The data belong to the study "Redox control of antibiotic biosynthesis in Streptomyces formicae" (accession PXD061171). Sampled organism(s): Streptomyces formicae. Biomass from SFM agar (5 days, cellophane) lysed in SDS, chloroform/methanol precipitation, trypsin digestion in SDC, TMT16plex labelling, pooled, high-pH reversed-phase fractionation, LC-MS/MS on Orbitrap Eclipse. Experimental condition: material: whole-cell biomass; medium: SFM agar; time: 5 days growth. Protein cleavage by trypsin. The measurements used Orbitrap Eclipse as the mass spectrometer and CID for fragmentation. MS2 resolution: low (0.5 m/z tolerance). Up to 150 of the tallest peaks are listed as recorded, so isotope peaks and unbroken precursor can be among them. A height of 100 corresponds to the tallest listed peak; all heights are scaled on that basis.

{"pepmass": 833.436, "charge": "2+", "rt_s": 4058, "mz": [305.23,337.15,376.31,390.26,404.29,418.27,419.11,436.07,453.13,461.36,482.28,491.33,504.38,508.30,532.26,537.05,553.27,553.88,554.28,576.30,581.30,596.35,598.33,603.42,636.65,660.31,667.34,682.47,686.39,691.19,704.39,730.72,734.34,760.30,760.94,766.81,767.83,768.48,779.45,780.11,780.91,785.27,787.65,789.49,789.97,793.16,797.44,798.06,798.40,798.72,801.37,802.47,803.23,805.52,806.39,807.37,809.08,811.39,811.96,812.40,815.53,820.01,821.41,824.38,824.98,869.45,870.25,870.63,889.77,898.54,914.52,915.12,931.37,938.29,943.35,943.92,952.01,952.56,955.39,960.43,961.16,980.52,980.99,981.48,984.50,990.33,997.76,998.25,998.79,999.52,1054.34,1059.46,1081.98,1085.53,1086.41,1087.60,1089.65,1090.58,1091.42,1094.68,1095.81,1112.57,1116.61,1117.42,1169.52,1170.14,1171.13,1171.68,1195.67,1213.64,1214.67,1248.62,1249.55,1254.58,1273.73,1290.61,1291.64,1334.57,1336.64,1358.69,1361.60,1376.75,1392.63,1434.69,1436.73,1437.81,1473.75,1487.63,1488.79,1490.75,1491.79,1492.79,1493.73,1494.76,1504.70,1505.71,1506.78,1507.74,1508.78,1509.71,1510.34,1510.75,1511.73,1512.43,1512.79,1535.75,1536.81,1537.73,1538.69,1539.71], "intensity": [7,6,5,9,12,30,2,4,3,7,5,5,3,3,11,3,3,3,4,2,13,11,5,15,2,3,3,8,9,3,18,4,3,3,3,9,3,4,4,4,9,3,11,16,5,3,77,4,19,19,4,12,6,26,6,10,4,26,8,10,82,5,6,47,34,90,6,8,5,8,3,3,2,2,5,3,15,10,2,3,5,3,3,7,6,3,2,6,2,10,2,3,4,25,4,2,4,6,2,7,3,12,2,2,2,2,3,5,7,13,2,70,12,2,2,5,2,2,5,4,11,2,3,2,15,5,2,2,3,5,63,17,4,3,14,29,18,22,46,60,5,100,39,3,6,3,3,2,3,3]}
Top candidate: [TMTpro]-LYTDTTLTYDR 99%
Modifications: a TMTpro tag on the N-terminus
Elemental formula: C68[13C]7H117N15[15N]2O25
Share of listed intensity explained: 35%
Backbone bonds with an ion: 10 of 10
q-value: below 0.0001
Observed mass: 1664.857 Da
Fragment assignments: 390.26 a1, 418.27 b1, 419.11 b1 13C, 453.13 y3, 554.28 y4, 581.30 b2, 667.34 y5, 682.47 b3, 768.48 y6, 779.45 b4-H2O, 797.44 b4, 824.38 p-H2O 2+, 869.45 y7, 870.25 y7 13C, 898.54 b5, 981.48 b6-H2O, 984.50 y8, 999.52 b6, 1085.53 y9, 1086.41 y9 13C, 1094.68 b7-H2O, 1095.81 b7-H2O 13C, 1112.57 b7, 1195.67 b8-H2O, 1213.64 b8, 1214.67 b8 13C, 1248.62 y10, 1249.55 y10 13C, 1358.69 b9-H2O, 1376.75 b9, 1473.75 b10-H2O, 1491.79 b10, 1492.79 b10 13C